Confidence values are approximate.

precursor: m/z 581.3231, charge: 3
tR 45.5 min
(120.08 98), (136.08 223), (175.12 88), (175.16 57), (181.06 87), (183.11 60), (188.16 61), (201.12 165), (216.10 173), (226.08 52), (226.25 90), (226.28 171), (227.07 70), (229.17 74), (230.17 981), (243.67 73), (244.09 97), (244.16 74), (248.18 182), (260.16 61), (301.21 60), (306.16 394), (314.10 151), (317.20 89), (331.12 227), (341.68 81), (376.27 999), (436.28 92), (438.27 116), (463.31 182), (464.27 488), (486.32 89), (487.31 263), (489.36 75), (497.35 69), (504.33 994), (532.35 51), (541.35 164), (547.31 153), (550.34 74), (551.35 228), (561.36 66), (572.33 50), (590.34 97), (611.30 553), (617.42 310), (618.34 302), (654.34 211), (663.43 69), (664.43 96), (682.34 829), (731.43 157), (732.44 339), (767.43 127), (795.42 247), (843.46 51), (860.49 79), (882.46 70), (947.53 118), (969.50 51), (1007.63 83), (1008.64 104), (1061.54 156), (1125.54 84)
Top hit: [TMT6plex]-SFM[Oxidation]ALSQDIQK[TMT6plex] (confident)
Theoretical neutral mass: 1740.9486 Da
Mass error: -0.6 ppm
Matched intensity: 67%
Cleavages seen: 10 of 10
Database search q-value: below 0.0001
Protein match: Caprin-1 (CAPRIN1, Q14444)
Location: 115-125
Protein's organism: Homo sapiens
Measured neutral mass: 1740.947 Da
Annotation:
(120.08 98) (imm F), (136.08 223) (?), (175.12 88) (?), (175.16 57) (?), (181.06 87) (?), (183.11 60) (int(LS-H2O)), (188.16 61) (?), (201.12 165) (int(LS)), (216.10 173) (int(SQ)), (226.08 52) (?), (226.25 90) (?), (226.28 171) (?), (227.07 70) (?), (229.17 74) (?), (230.17 981) (intact tag), (243.67 73) (?), (244.09 97) (int(QD)), (244.16 74) (y2-NH3^2+), (248.18 182) (?), (260.16 61) (?), (301.21 60) (?), (306.16 394) (?), (314.10 151) (?), (317.20 89) (b1), (331.12 227) (int(SQD)), (341.68 81) (?), (376.27 999) (y1), (436.28 92) (a2), (438.27 116) (?), (463.31 182) (?), (464.27 488) (b2), (486.32 89) (y2-H2O), (487.31 263) (y2-NH3), (489.36 75) (?), (497.35 69) (?), (504.33 994) (y2), (532.35 51) (?), (541.35 164) (?), (547.31 153) (b3-CH4SO), (550.34 74) (?), (551.35 228) (?), (561.36 66) (?), (572.33 50) (?), (590.34 97) (?), (611.30 553) (b3), (617.42 310) (y3), (618.34 302) (?), (654.34 211) (a4), (663.43 69) (?), (664.43 96) (?), (682.34 829) (b4), (731.43 157) (b5-CH4SO), (732.44 339) (y4), (767.43 127) (a5), (795.42 247) (b5), (843.46 51) (?), (860.49 79) (?), (882.46 70) (b6), (947.53 118) (y6), (969.50 51) (?), (1007.63 83) (?), (1008.64 104) (?), (1061.54 156) (b8-CH4SO), (1125.54 84) (b8)

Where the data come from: The sample under study is from Homo sapiens. Sample conditions: strain: SaOS-2; material: osteosarcoma cells; tmt mix: MST4 overexpression and empty vector control, three replicates each. Digestion was done with trypsin. These are HCD spectra acquired on Orbitrap Fusion.